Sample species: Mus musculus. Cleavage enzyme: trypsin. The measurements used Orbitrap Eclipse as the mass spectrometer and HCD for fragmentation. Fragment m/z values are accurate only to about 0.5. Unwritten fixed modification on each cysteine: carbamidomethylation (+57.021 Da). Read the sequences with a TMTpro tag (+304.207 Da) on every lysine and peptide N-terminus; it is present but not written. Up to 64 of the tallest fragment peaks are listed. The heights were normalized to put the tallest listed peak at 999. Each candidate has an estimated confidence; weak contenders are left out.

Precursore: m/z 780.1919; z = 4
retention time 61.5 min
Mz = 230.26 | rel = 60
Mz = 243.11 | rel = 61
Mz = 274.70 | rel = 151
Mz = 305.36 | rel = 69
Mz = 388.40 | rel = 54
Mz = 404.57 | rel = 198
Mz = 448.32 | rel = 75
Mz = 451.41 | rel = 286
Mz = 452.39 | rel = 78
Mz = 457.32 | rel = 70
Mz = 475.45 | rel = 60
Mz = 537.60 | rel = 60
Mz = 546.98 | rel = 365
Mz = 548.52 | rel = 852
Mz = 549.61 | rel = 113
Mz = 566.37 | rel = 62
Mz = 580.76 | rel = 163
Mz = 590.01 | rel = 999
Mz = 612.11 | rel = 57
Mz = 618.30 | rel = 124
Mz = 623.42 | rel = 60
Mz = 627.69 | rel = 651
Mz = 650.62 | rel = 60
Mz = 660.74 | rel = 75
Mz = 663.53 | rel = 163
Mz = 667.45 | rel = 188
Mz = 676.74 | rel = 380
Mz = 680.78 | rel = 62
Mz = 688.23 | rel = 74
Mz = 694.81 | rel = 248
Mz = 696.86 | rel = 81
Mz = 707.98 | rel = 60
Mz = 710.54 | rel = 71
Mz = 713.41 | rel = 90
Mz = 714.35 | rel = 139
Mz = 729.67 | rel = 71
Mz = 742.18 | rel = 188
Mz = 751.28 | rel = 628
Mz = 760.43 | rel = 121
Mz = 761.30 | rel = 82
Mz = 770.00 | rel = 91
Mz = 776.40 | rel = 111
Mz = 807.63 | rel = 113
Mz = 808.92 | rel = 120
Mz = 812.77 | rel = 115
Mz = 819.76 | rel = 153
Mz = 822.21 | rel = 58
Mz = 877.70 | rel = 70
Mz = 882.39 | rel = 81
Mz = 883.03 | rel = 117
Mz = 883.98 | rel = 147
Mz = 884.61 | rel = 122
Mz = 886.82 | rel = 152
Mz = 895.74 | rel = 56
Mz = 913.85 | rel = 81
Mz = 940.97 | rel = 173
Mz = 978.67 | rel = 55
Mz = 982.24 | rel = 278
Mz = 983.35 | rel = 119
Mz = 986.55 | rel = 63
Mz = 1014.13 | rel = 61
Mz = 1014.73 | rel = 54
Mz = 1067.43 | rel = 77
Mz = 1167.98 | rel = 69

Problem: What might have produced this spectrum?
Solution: VAPSSEERNIIHELFLTTLDPK
Est. probability: 0.99

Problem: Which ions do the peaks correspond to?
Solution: 274.70 -> y2(2+), 404.57 -> b1, 451.41 -> y1, 452.39 -> y1 iso1, 457.32 -> b2-H2O, 475.45 -> b2, 548.52 -> y2, 549.61 -> y2 iso1, 590.01 -> b13(3+), 627.69 -> b14(3+), 663.53 -> y3, 676.74 -> b15(3+) or y9(2+), 694.81 -> b10(2+), 714.35 -> b16(3+), 742.18 -> b11-H2O(2+) or b17-H2O(3+), 751.28 -> b11(2+), 776.40 -> y4, 819.76 -> b12(2+), 877.70 -> y5, 883.98 -> b13(2+), 913.85 -> y13-H2O(2+), 940.97 -> b14(2+), 978.67 -> y6, 986.55 -> b7-H2O, 1014.13 -> b15(2+)

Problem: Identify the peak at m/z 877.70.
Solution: m/z 877.70 corresponds to y5, i.e. the last 5 residues (TLDPK), charge 1+.